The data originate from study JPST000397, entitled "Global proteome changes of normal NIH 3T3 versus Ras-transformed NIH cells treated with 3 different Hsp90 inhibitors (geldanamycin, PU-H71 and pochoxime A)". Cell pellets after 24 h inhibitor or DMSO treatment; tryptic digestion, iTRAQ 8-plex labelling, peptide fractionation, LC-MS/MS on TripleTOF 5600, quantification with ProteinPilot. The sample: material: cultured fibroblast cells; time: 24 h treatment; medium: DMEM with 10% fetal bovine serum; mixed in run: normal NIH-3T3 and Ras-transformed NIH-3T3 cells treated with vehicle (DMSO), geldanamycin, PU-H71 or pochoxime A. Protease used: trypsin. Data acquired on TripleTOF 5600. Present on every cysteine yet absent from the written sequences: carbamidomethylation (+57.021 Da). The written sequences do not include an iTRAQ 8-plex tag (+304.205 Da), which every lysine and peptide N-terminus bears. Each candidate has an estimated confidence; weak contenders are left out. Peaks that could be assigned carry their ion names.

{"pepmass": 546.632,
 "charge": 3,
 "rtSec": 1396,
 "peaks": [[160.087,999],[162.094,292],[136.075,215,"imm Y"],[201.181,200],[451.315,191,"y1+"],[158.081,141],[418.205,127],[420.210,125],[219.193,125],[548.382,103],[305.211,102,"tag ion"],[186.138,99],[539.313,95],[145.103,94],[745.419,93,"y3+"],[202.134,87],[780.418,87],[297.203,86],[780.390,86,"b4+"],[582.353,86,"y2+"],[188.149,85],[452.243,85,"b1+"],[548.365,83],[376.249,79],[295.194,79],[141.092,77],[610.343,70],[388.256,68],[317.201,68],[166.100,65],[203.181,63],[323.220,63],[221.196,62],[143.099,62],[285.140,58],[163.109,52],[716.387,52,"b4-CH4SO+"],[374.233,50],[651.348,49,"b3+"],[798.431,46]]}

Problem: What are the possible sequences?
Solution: M(ox)AQELYMK (prob. 0.99)